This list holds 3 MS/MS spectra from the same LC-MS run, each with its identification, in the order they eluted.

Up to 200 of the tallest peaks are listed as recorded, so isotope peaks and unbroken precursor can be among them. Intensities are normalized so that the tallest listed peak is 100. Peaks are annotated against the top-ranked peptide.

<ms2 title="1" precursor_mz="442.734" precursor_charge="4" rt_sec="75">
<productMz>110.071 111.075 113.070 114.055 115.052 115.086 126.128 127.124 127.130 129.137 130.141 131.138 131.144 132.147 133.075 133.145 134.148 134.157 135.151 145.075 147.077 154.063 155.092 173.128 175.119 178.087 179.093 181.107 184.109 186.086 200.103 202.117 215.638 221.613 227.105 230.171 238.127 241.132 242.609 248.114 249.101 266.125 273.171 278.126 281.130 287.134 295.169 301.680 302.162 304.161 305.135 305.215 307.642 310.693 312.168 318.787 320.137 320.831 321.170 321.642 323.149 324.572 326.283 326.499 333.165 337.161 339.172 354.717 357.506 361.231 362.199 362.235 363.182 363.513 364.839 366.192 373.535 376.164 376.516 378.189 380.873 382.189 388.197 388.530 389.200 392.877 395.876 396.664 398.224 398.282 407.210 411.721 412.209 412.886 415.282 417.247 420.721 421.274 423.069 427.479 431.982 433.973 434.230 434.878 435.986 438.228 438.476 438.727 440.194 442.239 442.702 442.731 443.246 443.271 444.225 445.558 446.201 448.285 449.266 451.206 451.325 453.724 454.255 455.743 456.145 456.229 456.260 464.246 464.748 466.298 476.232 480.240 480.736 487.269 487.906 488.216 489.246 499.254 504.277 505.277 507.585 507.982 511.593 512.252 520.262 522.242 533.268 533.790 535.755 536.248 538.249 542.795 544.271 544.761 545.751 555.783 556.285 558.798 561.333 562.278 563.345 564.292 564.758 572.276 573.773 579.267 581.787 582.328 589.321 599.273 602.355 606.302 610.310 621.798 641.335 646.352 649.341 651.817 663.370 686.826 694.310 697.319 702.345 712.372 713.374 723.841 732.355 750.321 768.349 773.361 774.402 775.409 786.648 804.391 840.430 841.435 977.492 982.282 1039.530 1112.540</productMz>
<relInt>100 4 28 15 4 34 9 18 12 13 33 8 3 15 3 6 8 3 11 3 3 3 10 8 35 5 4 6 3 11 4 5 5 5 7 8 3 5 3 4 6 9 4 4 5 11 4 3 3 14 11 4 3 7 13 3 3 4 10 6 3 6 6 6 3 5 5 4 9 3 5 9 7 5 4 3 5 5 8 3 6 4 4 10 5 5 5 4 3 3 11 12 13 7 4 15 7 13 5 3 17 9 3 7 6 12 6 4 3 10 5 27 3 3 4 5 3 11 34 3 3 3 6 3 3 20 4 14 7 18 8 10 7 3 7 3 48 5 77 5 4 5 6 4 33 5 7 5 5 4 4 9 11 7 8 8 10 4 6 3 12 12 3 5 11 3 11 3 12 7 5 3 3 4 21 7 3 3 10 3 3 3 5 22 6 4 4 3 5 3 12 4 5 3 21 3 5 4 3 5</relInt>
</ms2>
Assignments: 175.119 -> y(1)+, 304.161 -> y(2)+, 417.247 -> y(3)+, 504.277 -> y(4)+, 641.335 -> y(5)+, 321.170 -> y(5)++, 712.372 -> y(6)+, 238.127 -> y(6)+++, 840.430 -> y(7)+, 420.721 -> y(7)++, 977.492 -> y(8)+, 489.246 -> y(8)++, 326.499 -> y(8)+++, 388.530 -> y(10)+++, 362.235 -> b(1)+, 449.266 -> b(2)+, 564.292 -> b(8)++, 287.134 -> y(2)-NH3+, 312.168 -> y(5)-H2O++, 411.721 -> y(7)-H2O++, 412.209 -> y(7)-NH3++, 480.240 -> y(8)-H2O++, 480.736 -> y(8)-NH3++, 544.761 -> y(9)-H2O++, 573.773 -> y(10)-NH3++, 651.817 -> y(11)-NH3++, 774.402 -> b(5)-NH3+, 455.743 -> b(6)-H2O++, 456.229 -> b(6)-NH3++, 1039.530 -> b(7)-NH3+, 520.262 -> b(7)-NH3++, 555.783 -> b(8)-NH3++, 421.274 -> a(2)+, 438.228 -> precursor-H2O++++, 438.476 -> precursor-NH3++++, 442.731 -> precursor++++, 200.103 -> internal-QA, 266.125 -> internal-HQ, 337.161 -> internal-HQA, 110.071 -> H immonium, 305.215 -> whole tag, 126.128 -> reporter ion, 127.124 -> reporter ion, 127.130 -> reporter ion, 129.137 -> reporter ion, 130.141 -> reporter ion, 131.138 -> reporter ion, 131.144 -> reporter ion, 132.147 -> reporter ion, 133.145 -> reporter ion, 134.148 -> reporter ion, 134.157 -> reporter ion, 135.151 -> reporter ion, 111.075 -> H immonium 13C, 438.727 -> precursor-NH3++++ 13C, 505.277 -> y(4)+ 13C, 556.285 -> b(8)-NH3++ 13C, 713.374 -> y(6)+ 13C, 775.409 -> b(5)-NH3+ 13C, 841.435 -> y(7)+ 13C
Match: [+304.2071]-GSRGQ[+0.9840]HQAHSLER 0.90
Chemical formula: C66[13C]7H119N25[15N]2O24 | Share of listed intensity explained: 52% | Source protein: Myelin proteolipid protein (PLP1, P60201) | Residues: 125-137

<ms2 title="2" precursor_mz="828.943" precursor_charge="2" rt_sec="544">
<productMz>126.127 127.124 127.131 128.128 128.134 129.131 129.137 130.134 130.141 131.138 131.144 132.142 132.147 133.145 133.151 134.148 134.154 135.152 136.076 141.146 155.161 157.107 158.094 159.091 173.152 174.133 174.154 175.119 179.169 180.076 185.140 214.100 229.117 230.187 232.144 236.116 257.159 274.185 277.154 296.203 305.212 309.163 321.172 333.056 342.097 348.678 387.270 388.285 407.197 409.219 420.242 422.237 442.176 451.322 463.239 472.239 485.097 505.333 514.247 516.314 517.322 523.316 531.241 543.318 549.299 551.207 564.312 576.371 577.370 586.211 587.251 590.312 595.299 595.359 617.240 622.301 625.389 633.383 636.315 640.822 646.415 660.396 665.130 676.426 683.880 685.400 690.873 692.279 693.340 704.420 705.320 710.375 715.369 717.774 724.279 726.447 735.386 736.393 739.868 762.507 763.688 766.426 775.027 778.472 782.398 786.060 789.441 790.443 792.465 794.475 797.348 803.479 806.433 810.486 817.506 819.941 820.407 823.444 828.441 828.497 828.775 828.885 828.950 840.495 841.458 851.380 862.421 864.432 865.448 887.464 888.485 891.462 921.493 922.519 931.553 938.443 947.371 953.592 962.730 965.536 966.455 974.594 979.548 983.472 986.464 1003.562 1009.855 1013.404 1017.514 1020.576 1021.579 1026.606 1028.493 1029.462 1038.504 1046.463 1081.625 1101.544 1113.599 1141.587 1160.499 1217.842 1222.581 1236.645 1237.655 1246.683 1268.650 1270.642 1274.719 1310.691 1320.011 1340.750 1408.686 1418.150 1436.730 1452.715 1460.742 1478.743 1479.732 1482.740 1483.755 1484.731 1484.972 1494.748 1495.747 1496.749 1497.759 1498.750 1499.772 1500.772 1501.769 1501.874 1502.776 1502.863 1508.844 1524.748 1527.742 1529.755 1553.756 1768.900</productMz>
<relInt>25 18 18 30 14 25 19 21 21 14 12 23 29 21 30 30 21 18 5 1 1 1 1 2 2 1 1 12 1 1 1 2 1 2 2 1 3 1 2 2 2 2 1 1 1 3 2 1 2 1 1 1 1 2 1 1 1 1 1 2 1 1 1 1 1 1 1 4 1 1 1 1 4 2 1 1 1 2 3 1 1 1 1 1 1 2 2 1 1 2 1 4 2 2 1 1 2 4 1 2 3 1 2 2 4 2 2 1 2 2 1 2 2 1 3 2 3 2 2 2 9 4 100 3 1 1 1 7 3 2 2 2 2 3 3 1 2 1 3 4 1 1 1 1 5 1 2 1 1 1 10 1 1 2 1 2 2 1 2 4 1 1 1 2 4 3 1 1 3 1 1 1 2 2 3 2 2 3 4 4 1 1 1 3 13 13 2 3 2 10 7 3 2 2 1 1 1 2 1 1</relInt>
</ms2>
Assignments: 175.119 -> y(1)+, 274.185 -> y(2)+, 387.270 -> y(3)+, 516.314 -> y(4)+, 792.465 -> y(6)+, 921.493 -> y(7)+, 1020.576 -> y(8)+, 1236.645 -> y(10)+, 420.242 -> b(1)+, 636.315 -> b(3)+, 735.386 -> b(4)+, 864.432 -> b(5)+, 157.107 -> y(1)-H2O+, 158.094 -> y(1)-NH3+, 257.159 -> y(2)-NH3+, 1003.562 -> y(8)-NH3+, 819.941 -> precursor-NH3++, 828.441 -> precursor++, 136.076 -> Y immonium, 305.212 -> whole tag, 126.127 -> reporter ion, 127.124 -> reporter ion, 127.131 -> reporter ion, 128.128 -> reporter ion, 128.134 -> reporter ion, 129.131 -> reporter ion, 129.137 -> reporter ion, 130.134 -> reporter ion, 130.141 -> reporter ion, 131.138 -> reporter ion, 131.144 -> reporter ion, 132.142 -> reporter ion, 132.147 -> reporter ion, 133.145 -> reporter ion, 133.151 -> reporter ion, 134.148 -> reporter ion, 134.154 -> reporter ion, 135.152 -> reporter ion, 517.322 -> y(4)+ 13C, 736.393 -> b(4)+ 13C, 1021.579 -> y(8)+ 13C, 1237.655 -> y(10)+ 13C
Match: [+304.2071]-DTDVEYLEIVR isolated at M+1 0.99
Chemical formula: C67[13C]7H119N15[15N]2O25 | Share of listed intensity explained: 52% | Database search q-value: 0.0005 | Source protein: Leucine-rich glioma-inactivated protein 1 (LGI1, O95970) | Residues: 379-389

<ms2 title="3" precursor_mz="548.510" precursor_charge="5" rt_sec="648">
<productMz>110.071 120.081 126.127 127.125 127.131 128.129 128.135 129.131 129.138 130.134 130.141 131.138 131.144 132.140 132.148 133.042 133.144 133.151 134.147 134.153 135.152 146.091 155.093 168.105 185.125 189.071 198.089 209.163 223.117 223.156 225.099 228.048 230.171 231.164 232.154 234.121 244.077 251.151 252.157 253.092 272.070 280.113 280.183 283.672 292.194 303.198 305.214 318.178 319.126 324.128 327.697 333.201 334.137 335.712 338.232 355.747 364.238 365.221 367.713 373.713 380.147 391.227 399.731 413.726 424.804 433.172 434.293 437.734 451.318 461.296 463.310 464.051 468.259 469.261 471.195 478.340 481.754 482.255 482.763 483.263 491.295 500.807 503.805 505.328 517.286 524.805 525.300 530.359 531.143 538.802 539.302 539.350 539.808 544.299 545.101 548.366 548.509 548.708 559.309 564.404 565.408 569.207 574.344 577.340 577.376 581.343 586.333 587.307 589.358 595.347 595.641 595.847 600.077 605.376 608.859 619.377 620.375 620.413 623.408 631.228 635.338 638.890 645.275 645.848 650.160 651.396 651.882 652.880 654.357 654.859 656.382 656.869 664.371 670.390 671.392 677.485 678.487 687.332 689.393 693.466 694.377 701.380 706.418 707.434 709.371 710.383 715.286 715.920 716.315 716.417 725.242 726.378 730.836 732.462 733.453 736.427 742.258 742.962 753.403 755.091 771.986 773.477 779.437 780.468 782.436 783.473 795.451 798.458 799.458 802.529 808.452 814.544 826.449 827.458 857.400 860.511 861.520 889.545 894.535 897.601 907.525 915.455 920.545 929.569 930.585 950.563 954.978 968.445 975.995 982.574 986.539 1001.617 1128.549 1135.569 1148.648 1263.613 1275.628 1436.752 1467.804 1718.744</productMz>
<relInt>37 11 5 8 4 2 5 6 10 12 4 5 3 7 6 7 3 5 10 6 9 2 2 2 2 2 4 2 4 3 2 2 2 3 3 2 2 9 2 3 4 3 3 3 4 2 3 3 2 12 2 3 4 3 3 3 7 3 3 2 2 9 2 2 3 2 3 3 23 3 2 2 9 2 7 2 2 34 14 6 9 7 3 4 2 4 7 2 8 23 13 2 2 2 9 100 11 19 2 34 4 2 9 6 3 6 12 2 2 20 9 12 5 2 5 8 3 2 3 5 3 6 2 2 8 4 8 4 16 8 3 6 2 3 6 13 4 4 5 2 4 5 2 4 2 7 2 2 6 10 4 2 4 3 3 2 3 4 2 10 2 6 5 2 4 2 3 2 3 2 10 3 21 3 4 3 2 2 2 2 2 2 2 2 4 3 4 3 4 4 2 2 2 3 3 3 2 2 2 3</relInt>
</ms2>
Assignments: 451.318 -> y(1)+, 564.404 -> y(2)+, 677.485 -> y(3)+, 814.544 -> y(4)+, 929.569 -> y(5)+, 500.807 -> y(6)++, 574.344 -> y(7)++, 654.357 -> y(8)++, 491.295 -> b(1)+, 689.393 -> b(3)+, 826.449 -> b(4)+, 413.726 -> b(4)++, 482.255 -> b(5)++, 538.802 -> b(6)++, 595.347 -> b(7)++, 651.882 -> b(8)++, 715.920 -> b(9)++, 434.293 -> y(1)-NH3+, 645.848 -> y(8)-NH3++, 709.371 -> y(9)-H2O++, 671.392 -> b(3)-H2O+, 808.452 -> b(4)-H2O+, 586.333 -> b(7)-H2O++, 798.458 -> a(4)+, 223.156 -> internal-HL-CO, 225.099 -> internal-DH-CO, 251.151 -> internal-HL, 253.092 -> internal-DH, 324.128 -> internal-ADH, 334.137 -> internal-FAD, 471.195 -> internal-FADH, 110.071 -> H immonium, 120.081 -> F immonium, 133.042 -> C(cam) immonium, 305.214 -> whole tag, 126.127 -> reporter ion, 127.125 -> reporter ion, 127.131 -> reporter ion, 128.129 -> reporter ion, 128.135 -> reporter ion, 129.131 -> reporter ion, 129.138 -> reporter ion, 130.134 -> reporter ion, 130.141 -> reporter ion, 131.138 -> reporter ion, 131.144 -> reporter ion, 132.140 -> reporter ion, 132.148 -> reporter ion, 133.144 -> reporter ion, 133.151 -> reporter ion, 134.147 -> reporter ion, 134.153 -> reporter ion, 135.152 -> reporter ion, 252.157 -> internal-HL 13C, 539.302 -> b(6)++ 13C, 539.808 -> b(6)++ 13C2, 565.408 -> y(2)+ 13C, 595.847 -> b(7)++ 13C, 654.859 -> y(8)++ 13C, 678.487 -> y(3)+ 13C, 716.417 -> b(9)++ 13C, 799.458 -> a(4)+ 13C, 827.458 -> b(4)+ 13C
Match: [+304.2071]-WPTHHLLIQC[+57.0215]FADHILK[+304.2071] isolated at M+1 0.98
Chemical formula: C116[13C]14H199N29[15N]4O29S | Share of listed intensity explained: 47% | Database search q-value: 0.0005 | Source protein: Ferrochelatase, mitochondrial (FECH, P22830) | Residues: 227-243

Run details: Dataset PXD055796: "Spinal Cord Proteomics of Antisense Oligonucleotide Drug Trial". The sample was obtained from Homo sapiens. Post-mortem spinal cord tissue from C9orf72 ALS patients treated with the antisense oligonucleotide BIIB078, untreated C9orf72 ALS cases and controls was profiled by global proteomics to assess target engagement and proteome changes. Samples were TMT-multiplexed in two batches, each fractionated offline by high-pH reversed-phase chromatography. The protein sample was treated with trypsin for digestion. MS/MS on Orbitrap Astral, fragmentation by HCD.